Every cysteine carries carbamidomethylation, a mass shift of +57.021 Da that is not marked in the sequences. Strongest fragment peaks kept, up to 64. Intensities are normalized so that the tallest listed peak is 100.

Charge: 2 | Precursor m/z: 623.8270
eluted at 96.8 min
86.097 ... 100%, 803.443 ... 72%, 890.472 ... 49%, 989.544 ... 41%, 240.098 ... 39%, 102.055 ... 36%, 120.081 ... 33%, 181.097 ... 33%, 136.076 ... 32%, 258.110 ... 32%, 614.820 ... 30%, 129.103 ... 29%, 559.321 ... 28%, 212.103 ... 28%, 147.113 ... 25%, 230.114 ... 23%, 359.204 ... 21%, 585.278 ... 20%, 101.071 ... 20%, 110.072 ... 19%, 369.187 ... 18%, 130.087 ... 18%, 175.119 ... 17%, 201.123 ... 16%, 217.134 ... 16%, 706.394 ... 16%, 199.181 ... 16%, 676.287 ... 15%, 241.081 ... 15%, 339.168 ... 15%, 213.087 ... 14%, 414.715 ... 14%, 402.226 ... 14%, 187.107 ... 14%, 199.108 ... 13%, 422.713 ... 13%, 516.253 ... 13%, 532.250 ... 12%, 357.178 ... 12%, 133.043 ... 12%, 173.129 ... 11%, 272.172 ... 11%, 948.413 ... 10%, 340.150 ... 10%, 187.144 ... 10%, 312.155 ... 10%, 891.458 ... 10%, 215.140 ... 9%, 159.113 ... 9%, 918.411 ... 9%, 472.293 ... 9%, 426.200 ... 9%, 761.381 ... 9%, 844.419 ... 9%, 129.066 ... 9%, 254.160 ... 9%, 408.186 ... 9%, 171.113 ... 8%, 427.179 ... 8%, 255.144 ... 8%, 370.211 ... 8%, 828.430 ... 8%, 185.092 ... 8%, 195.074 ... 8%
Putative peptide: QEVSPFSISPR (confidence 99%)
Modified residues: none
Elemental formula: C55H87N15O18
Calculated monoisotopic mass: 1245.6354 Da
Intensity explained: 60%
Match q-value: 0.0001
Protein match: carnitine O-palmitoyltransferase (cpt-1, Q9U2F2)
Protein positions: 290-300
Species: Caenorhabditis elegans
Observed mass: 1245.639 Da
Order taken from the database: Q1-E2
Peak identities: [(86.10, "imm L/I"), (101.07, "a1"), (102.06, "imm E"), (120.08, "imm F"), (159.11, "internal-VS-CO"), (173.13, "internal-SI-CO"), (175.12, "y1"), (185.09, "internal-SP"), (187.11, "internal-VS"), (201.12, "internal-SI"), (230.11, "a2"), (240.10, "b2-H2O"), (241.08, "b2-NH3"), (254.16, "y2-H2O"), (255.14, "y2-NH3"), (258.11, "b2"), (272.17, "y2"), (339.17, "b3-H2O"), (340.15, "b3-NH3"), (357.18, "b3"), (359.20, "y3"), (402.23, "y7²⁺"), (426.20, "b4-H2O"), (427.18, "b4-NH3"), (472.29, "y4"), (559.32, "y5"), (614.82, "prec-H2O²⁺"), (706.39, "y6"), (803.44, "y7"), (890.47, "y8"), (989.54, "y9")]

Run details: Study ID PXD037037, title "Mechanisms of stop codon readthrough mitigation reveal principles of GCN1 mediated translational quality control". Organisms in this study: Caenorhabditis elegans and Homo sapiens. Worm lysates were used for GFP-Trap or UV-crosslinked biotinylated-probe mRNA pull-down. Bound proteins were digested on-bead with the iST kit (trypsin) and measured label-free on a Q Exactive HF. Enzyme used for proteolysis: trypsin. The spectra come from Q Exactive HF, and fragmentation was by HCD.